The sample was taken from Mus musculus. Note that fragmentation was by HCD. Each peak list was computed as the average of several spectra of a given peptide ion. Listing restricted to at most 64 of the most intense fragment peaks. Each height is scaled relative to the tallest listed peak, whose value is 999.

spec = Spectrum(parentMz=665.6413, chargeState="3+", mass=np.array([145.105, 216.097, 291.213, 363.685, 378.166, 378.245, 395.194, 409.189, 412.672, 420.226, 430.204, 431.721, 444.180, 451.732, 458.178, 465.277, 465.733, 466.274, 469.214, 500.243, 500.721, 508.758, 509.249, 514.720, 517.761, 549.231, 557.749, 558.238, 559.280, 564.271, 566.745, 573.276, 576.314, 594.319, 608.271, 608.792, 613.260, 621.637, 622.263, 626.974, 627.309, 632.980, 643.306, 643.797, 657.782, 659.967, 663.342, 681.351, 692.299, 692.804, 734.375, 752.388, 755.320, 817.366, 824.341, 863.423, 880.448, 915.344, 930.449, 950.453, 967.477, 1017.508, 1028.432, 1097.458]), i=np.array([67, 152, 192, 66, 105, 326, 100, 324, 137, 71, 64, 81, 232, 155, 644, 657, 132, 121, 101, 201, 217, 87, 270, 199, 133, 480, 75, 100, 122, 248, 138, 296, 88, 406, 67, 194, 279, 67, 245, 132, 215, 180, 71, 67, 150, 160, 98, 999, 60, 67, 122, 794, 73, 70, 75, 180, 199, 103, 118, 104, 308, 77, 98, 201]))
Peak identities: tag ion 145.105, internal SQ 216.097, y1 291.213, b5²⁺ 378.166, y2 378.245, b6-H3PO4²⁺ 409.189, y7-H2O²⁺ 431.721, b6²⁺ 458.178, y3 465.277, b7-H3PO4²⁺ 465.733, y3 13C 466.274, b8-H3PO4²⁺ 509.249, b7²⁺ 514.720, b8-H2O²⁺ 549.231, b8²⁺ 558.238, b9-H3PO4²⁺ 573.276, y4-H2O 576.314, y4 594.319, b10-H3PO4²⁺ 608.792, b9-H2O²⁺ 613.260, b9²⁺ 622.263, prec-H3PO4³⁺ 632.980, b10²⁺ 657.782, prec-NH3³⁺ 659.967, y5-H2O 663.342, y5 681.351, b11-H2O²⁺ 692.299, b11-H2O²⁺ 13C 692.804, y6-H2O 734.375, y6 752.388, b5 755.320, b6-H3PO4 817.366, y7-NH3 863.423, y7 880.448, b6 915.344, b7-H3PO4 930.449, y8-NH3 950.453, y8 967.477, b7 1028.432, b8-H2O 1097.458
Best candidate: (+144.10)-ARS(+79.97)SEC(+57.02)LSQASESSK(+144.10)
Certainty: 55%
Could also be: (+144.10)-ARSS(+79.97)EC(+57.02)LSQASESSK(+144.10) (confidence 45%)
The fragments leave the site open.
Protein match: Protein Shroom4 (Shroom4, Q1W617)